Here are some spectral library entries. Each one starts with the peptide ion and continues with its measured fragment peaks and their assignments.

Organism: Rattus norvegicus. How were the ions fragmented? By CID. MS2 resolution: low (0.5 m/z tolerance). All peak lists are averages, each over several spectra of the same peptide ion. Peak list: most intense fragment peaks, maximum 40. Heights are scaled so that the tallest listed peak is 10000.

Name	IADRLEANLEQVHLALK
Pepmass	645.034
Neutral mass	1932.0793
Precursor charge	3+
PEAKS
837.70; 10000 = b15^2+
894.20; 7847 = b16^2+
808.50; 5532 = y7
802.20; 5156 = b14^2+
883.50; 5034 = b8
581.50; 4756 = y5
894.70; 3857
937.50; 3628 = y8
680.50; 3616 = y6
745.70; 3484 = b13^2+
627.60; 2642 = b11^2+
618.70; 2607 = y11^2+ or b11-18^2+
884.50; 2598 = b8 isotope
769.40; 2487 = b7
633.90; 2448
809.50; 2426 = y7 isotope
838.60; 2419
996.50; 2362 = b9
582.40; 2316 = y5 isotope
698.60; 2314 = b6
545.60; 2059 = y14^3+
484.90; 2039
938.60; 1851 = y8 isotope
817.70; 1777 = y14^2+
444.40; 1722 = y4
498.80; 1686 = b9^2+
885.60; 1628
396.10; 1616
875.30; 1602 = y15^2+
460.50; 1569 = y8-18^2+
563.20; 1533 = b10^2+ or y5-18
1125.60; 1469 = b10
442.40; 1416 = b8^2+
791.60; 1404 = y7-17
628.50; 1379
554.70; 1361
508.20; 1348
634.80; 1331
903.60; 1320
583.40; 1298
P(correct): 0.99

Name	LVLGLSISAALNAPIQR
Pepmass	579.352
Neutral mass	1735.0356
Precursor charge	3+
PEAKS
513.30; 10000 = y4
612.40; 6616 = b13^2+
560.30; 5918
561.30; 4966
762.40; 4807 = y15^2+
698.40; 4495 = y6
569.50; 3481
477.30; 3430 = y9^2+
665.50; 3159
406.20; 3010 = y7^2+
564.50; 2881
519.60; 2666
496.30; 2561 = b5
677.40; 2489 = y13^2+
833.40; 2192
557.30; 2062
925.50; 2034 = b10
567.30; 2006 = y5-17
567.80; 2003
562.30; 1984
795.10; 1936
543.40; 1934
753.70; 1913
570.00; 1899
570.60; 1810
493.50; 1777
529.70; 1730
520.50; 1702
521.10; 1686 = y10^2+
668.30; 1686
552.30; 1643
630.10; 1564
725.40; 1561
854.20; 1525
696.50; 1508 = b7
514.30; 1455 = y4 isotope
657.10; 1451
558.30; 1393
257.20; 1378 = y4^2+
620.80; 1366 = y12^2+
P(correct): 0.99